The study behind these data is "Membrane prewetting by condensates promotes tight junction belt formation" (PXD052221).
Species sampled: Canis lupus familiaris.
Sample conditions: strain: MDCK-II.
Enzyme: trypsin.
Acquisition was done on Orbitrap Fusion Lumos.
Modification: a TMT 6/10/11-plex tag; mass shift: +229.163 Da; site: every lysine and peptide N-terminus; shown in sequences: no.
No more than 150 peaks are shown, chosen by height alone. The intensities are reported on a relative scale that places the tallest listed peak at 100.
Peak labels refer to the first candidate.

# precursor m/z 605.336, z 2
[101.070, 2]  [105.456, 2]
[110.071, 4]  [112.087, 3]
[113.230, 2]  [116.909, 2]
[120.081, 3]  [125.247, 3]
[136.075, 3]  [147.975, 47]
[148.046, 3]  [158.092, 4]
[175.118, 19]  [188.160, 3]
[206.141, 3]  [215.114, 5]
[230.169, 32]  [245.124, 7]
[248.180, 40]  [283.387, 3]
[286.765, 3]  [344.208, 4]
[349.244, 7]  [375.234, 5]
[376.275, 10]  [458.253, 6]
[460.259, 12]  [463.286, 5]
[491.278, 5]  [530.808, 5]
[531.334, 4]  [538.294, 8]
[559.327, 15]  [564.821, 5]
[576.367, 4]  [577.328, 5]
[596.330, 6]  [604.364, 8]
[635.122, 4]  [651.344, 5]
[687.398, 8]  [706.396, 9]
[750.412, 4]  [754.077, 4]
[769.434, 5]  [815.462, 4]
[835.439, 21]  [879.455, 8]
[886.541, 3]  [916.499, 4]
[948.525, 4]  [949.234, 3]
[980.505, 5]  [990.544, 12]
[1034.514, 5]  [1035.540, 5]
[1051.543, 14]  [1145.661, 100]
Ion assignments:
ion	m/z
R-NH3 immonium	112.087
F immonium	120.081
y1-NH3	158.092
y1	175.118
whole tag	230.169
y2-NH3	245.124
y3	375.234
b2	460.259
a3	531.334
b3	559.327
prec-H2O++	596.330
y5	651.344
b4	706.396
y6	750.412
b5	835.439
y7	879.455
b6	948.525
Matches: {"TEVFEISR": "99%"}
Mods: only the fixed ones | Calculated mass: 1208.6604 Da | Share of listed intensity explained: 30% | Backbone bonds with an ion: 7 of 7 | Observed mass: 1208.657 Da